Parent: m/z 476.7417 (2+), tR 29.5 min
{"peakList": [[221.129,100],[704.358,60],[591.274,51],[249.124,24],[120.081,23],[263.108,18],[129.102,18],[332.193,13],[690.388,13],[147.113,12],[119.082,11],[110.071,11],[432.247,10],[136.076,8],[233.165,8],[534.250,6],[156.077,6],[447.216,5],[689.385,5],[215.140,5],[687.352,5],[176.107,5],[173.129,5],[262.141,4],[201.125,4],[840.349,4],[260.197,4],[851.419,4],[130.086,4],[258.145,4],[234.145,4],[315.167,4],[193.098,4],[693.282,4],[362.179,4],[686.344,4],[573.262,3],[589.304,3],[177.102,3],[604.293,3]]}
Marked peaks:
ion	m/z
y1 +K	147.113
y3 +GQ	332.193
y4 +D	447.216
y5 +S	534.250
y6 +G	591.274
y7 +I	704.358
y8 +F	851.419
b2 +TF	249.124
y1-H2O	129.102
y1-NH3	130.086
y2-NH3	258.145
y3-NH3	315.167
y6-H2O	573.262
y7-H2O	686.344
a2	221.129
imm F	120.081
Possible identities:
* TFIGSDGQK (very high, 99%)
Mods: none | Theoretical neutral mass: 951.4662 Da | Backbone bonds with an ion: 7 of 8 | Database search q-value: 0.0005 | Protein: Kynurenine 3-monooxygenase (kmo, Q1RLY6) | Location: 155-163 | Organism: Danio rerio | Measured neutral mass: 951.469 Da | Specificity: one end was not made by the enzyme | Stretches of unproven order: G7-Q8

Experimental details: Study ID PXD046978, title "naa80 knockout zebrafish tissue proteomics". Organism(s): Danio rerio. The peptides come from proteins digested with trypsin. Fragmentation: HCD; instrument: Orbitrap Exploris 480.